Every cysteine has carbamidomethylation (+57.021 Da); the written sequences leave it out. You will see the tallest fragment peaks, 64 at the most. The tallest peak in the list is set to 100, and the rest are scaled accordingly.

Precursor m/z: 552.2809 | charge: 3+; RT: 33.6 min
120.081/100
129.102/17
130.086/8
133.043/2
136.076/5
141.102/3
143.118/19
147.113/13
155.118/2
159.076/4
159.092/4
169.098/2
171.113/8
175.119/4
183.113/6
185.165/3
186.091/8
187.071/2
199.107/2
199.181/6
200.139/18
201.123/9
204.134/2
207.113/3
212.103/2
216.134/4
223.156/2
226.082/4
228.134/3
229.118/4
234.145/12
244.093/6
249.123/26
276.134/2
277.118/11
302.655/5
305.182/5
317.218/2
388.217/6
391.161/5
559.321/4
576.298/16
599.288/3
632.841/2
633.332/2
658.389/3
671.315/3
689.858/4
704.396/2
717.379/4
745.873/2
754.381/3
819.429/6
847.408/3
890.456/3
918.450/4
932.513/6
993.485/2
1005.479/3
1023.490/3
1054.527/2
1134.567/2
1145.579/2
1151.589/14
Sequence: FENLPALRDYMASK
Reliability: 0.99
PTMs: none
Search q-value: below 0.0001
Protein: glutathione transferase (EMGST1, Q27653)
Position in protein: 188-201
Organism: Echinococcus multilocularis
Ions assigned:
  120.081 immonium F
  129.102 y(1)-H2O
  130.086 y(1)-NH3
  136.076 immonium Y
  141.102 internal PA-CO
  147.113 y(1)
  159.076 internal AS
  169.098 internal PA
  200.139 internal NL-CO
  216.134 y(2)-H2O
  226.082 internal EN-H2O
  228.134 internal NL
  234.145 y(2)
  244.093 internal EN
  249.123 a(2)
  277.118 b(2)
  305.182 y(3)
  391.161 b(3)
  576.298 y(10)²⁺
  599.288 y(5)
  632.841 y(11)²⁺
  689.858 y(12)²⁺
  754.381 y(13)²⁺
  1054.527 y(9)
  1134.567 y(10)-NH3
  1151.589 y(10)

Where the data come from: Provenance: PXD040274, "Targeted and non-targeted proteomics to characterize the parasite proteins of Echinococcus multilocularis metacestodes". The sample was obtained from Echinococcus multilocularis. Experimental condition: material: metacestode vesicle tissue; method: nanoLC C18, Q Exactive, data-dependent label-free. enzyme=trypsin. Precursor fragmentation: HCD.